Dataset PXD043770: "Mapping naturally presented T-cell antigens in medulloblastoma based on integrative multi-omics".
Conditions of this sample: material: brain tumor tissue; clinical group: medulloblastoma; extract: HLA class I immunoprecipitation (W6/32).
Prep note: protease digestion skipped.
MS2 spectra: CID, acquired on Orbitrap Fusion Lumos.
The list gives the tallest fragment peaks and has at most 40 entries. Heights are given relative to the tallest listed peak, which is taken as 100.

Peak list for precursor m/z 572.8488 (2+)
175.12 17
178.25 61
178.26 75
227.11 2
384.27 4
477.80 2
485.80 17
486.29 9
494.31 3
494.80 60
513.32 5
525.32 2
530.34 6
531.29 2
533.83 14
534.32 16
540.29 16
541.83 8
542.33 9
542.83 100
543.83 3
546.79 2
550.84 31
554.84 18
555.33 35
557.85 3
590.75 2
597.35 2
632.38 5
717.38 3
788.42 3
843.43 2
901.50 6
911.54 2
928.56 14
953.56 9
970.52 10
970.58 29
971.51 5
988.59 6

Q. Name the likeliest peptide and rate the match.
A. RVKESITRR
Chance of being right: 95%
Next best: none close

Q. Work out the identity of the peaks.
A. y1 (175.12), b3 (384.27), b8^2 (485.80), y8-NH3^2 (486.29), y8^2 (494.80), b4 (513.32), y5 (632.38), b8-NH3 (953.56), b8 (970.58), y8 (988.59)

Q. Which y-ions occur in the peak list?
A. y1, y5 and y8.

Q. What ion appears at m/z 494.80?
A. The ion at m/z 494.80 is y8^2, corresponding to the last 8 residues (VKESITRR), charge 2+.